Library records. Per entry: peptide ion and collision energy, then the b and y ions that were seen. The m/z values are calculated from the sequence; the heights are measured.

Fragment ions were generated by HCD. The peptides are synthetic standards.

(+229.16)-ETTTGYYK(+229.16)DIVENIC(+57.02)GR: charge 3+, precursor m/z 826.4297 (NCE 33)
BEGIN PEAKS
175.119 / 0.130 "y1"
232.140 / 0.087 "y2"
359.213 / 0.304 "b1"
392.171 / 0.087 "y3"
460.260 / 0.087 "b2"
505.255 / 0.043 "y4"
561.308 / 0.087 "b3"
619.298 / 0.261 "y5"
662.356 / 0.087 "b4"
701.885 / 0.217 "b8 2+"
716.893 / 0.087 "y10 2+"
719.377 / 0.087 "b5"
748.341 / 0.130 "y6"
759.398 / 1.000 "b9 2+"
798.424 / 0.174 "y11 2+"
815.940 / 0.304 "b10 2+"
847.409 / 0.174 "y7"
879.956 / 0.087 "y12 2+"
882.441 / 0.174 "b6"
908.467 / 0.087 "y13 2+"
929.996 / 0.217 "b12 2+"
958.991 / 0.130 "y14 2+"
960.493 / 0.391 "y8"
987.017 / 0.217 "b13 2+"
1009.514 / 0.043 "y15 2+"
1043.559 / 0.087 "b14 2+"
1045.504 / 0.043 "b7"
1060.038 / 0.174 "y16 2+"
1075.520 / 0.087 "y9"
1152.085 / 0.130 "b16 2+"
END PEAKS

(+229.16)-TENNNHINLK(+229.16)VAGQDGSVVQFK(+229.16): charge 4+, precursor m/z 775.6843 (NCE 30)
BEGIN PEAKS
376.276 / 0.500 "y1"
470.228 / 0.500 "b6 2+"
523.344 / 0.750 "y2"
526.770 / 0.250 "b7 2+"
546.311 / 0.125 "b10 3+"
579.333 / 0.125 "b11 3+"
583.791 / 0.125 "b8 2+"
603.012 / 0.250 "b12 3+"
651.403 / 1.000 "y3"
703.048 / 0.250 "b15 3+"
722.055 / 0.125 "b16 3+"
750.471 / 0.625 "y4"
751.066 / 0.750 "b17 3+"
784.089 / 0.500 "b18 3+"
802.389 / 0.250 "b5"
817.112 / 0.500 "b19 3+"
859.798 / 0.250 "b20 3+"
868.496 / 0.125 "b11 2+"
1024.599 / 0.375 "y15 2+"
1081.141 / 0.125 "y16 2+"
1126.095 / 0.125 "b17 2+"
1175.629 / 0.250 "b18 2+"
1225.164 / 0.125 "b19 2+"
END PEAKS

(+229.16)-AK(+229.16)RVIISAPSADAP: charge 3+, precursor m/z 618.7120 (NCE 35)
BEGIN PEAKS
116.071 / 0.420 "y1"
187.108 / 0.100 "y2"
460.204 / 0.030 "y5"
570.405 / 0.030 "b6 2+"
613.921 / 0.070 "b7 2+"
649.440 / 0.240 "b8 2+"
697.966 / 0.030 "b9 2+"
741.482 / 0.120 "b10 2+"
777.001 / 0.080 "b11 2+"
834.514 / 1.000 "b12 2+"
870.033 / 0.130 "b13 2+"
END PEAKS

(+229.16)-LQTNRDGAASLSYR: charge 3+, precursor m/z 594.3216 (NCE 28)
BEGIN PEAKS
175.119 / 0.820 "y1"
338.182 / 0.070 "y2"
343.254 / 0.230 "b1"
348.687 / 0.050 "y6 2+"
421.756 / 0.570 "b5 2+"
425.214 / 0.150 "y3"
471.313 / 0.270 "b2"
479.269 / 1.000 "b6 2+"
507.780 / 0.070 "b7 2+"
538.298 / 0.160 "y4"
543.299 / 0.090 "b8 2+"
548.281 / 0.100 "y10 2+"
572.361 / 0.140 "b3"
578.817 / 0.310 "b9 2+"
605.302 / 0.140 "y11 2+"
622.333 / 0.550 "b10 2+"
625.330 / 0.420 "y5"
655.826 / 0.120 "y12 2+"
678.875 / 0.460 "b11 2+"
686.403 / 0.140 "b4"
696.367 / 0.400 "y6"
719.855 / 0.380 "y13 2+"
722.391 / 0.890 "b12 2+"
767.405 / 0.090 "y7"
803.923 / 0.530 "b13 2+"
824.426 / 0.460 "y8"
939.453 / 0.270 "y9"
END PEAKS

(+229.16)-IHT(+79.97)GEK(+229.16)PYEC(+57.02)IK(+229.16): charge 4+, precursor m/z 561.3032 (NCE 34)
BEGIN PEAKS
240.660 / 0.100 "b2 2+"
325.199 / 0.050 "y3 2+"
331.167 / 0.050 "b3 2+"
343.254 / 0.150 "b1"
359.678 / 0.040 "b4 2+"
376.276 / 1.000 "y1"
402.221 / 0.190 "b6 3+"
424.199 / 0.120 "b5 2+"
434.572 / 0.040 "b7 3+"
480.313 / 0.250 "b2"
488.927 / 0.030 "b8 3+"
489.360 / 0.500 "y2"
519.778 / 0.190 "y6 2+"
531.941 / 0.080 "b9 3+"
585.284 / 0.040 "b10 3+"
602.828 / 0.330 "b6 2+"
649.390 / 0.450 "y3"
698.407 / 0.220 "y7 2+"
732.886 / 0.040 "b8 2+"
762.928 / 0.100 "y8 2+"
778.433 / 0.230 "y4"
791.439 / 0.120 "y9 2+"
797.408 / 0.080 "b9 2+"
941.496 / 0.090 "y5"
1038.549 / 0.130 "y6"
END PEAKS

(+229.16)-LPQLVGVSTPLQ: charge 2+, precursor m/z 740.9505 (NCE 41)
BEGIN PEAKS
147.076 / 0.690 "y1"
260.160 / 0.320 "y2"
343.254 / 0.810 "b1"
357.213 / 0.420 "y3"
440.307 / 0.080 "b2"
458.261 / 0.040 "y4"
568.366 / 0.820 "b3"
681.450 / 1.000 "b4"
780.518 / 0.460 "b5"
837.540 / 0.840 "b6"
936.608 / 0.230 "b7"
1023.640 / 0.130 "b8"
1124.688 / 0.020 "b9"
END PEAKS

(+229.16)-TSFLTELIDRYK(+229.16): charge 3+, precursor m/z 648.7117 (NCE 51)
BEGIN PEAKS
331.218 / 0.380 "b1"
348.224 / 0.120 "y3 2+"
376.276 / 0.500 "y1"
418.250 / 0.770 "b2"
518.821 / 0.020 "y6 2+"
539.339 / 0.430 "y2"
565.318 / 1.000 "b3"
678.402 / 0.730 "b4"
695.440 / 0.150 "y3"
779.450 / 0.300 "b5"
810.467 / 0.020 "y4"
908.493 / 0.230 "b6"
923.551 / 0.030 "y5"
1021.577 / 0.030 "b7"
1036.635 / 0.050 "y6"
1165.678 / 0.030 "y7"
1249.688 / 0.030 "b9"
1266.725 / 0.030 "y8"
1379.810 / 0.010 "y9"
END PEAKS

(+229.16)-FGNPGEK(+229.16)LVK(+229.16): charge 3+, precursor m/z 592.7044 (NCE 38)
BEGIN PEAKS
376.276 / 1.000 "y1"
377.239 / 0.370 "b1"
434.260 / 0.230 "b2"
473.347 / 0.400 "y4 2+"
475.344 / 0.520 "y2"
537.868 / 0.110 "y5 2+"
548.303 / 0.870 "b3"
566.379 / 0.030 "y6 2+"
588.428 / 0.370 "y3"
594.843 / 0.370 "b7 2+"
614.905 / 0.930 "y7 2+"
645.356 / 0.070 "b4"
651.385 / 0.250 "b8 2+"
671.927 / 0.130 "y8 2+"
700.437 / 0.320 "y9 2+"
702.377 / 0.090 "b5"
831.420 / 0.190 "b6"
1131.750 / 0.030 "y6"
1228.803 / 0.060 "y7"
END PEAKS